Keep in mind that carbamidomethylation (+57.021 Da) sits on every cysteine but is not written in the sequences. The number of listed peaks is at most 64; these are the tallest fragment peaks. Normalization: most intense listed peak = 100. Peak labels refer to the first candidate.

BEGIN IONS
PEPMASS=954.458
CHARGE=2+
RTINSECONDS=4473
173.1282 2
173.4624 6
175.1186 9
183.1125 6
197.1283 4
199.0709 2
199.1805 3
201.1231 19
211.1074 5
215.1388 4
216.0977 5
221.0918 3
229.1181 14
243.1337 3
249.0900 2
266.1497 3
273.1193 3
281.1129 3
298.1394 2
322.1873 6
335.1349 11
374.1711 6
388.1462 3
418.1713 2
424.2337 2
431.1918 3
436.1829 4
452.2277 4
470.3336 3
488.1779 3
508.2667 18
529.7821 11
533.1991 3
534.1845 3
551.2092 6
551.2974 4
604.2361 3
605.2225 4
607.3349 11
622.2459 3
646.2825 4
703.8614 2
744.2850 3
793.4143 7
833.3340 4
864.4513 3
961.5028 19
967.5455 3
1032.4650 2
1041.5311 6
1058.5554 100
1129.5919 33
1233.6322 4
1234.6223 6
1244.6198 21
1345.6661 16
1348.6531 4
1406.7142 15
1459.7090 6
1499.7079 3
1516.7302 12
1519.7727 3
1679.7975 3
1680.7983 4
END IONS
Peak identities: 175.1186 = y1 +R; 322.1873 = y2 +F; 508.2667 = y3 +W; 607.3349 = y4 +V; 793.4143 = y5 +W; 864.4513 = y6 +A; 961.5028 = y7 +P; 1058.5554 = y8 +P; 529.7821 = y8²⁺; 1129.5919 = y9 +A; 1244.6198 = y10 +D; 1345.6661 = y11 +T; 1459.7090 = y12 +N; 1516.7302 = y13 +G; 1679.7975 = y14 +Y; 229.1181 = b2 +EV; 1041.5311 = y8-NH3; 1499.7079 = y13-NH3; 211.1074 = b2-H2O; 374.1711 = b3-H2O; 431.1918 = b4-H2O; 646.2825 = b6-H2O; 833.3340 = b8-NH3; 201.1231 = a2; 216.0977 = int NT; 221.0918 = int YG; 266.1497 = int APP; 273.1193 = int GNT; 335.1349 = int YGN; 388.1462 = int GNTD; 436.1829 = int YGNT; 452.2277 = int PPAW; 551.2974 = int PPAWV; 1680.7983 = y14 iso1
Rank 1: EVYGNTDAPPAWVWFR (0.99)
Calculated mass: 1906.9002 Da
Bonds covered: 14 of 15
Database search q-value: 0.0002
Observed mass: 1906.901 Da
Residues the ladder does not order: E1-V2

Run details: Proteins were digested with trypsin. Instrument used: Orbitrap Fusion. Fragmentation used: HCD.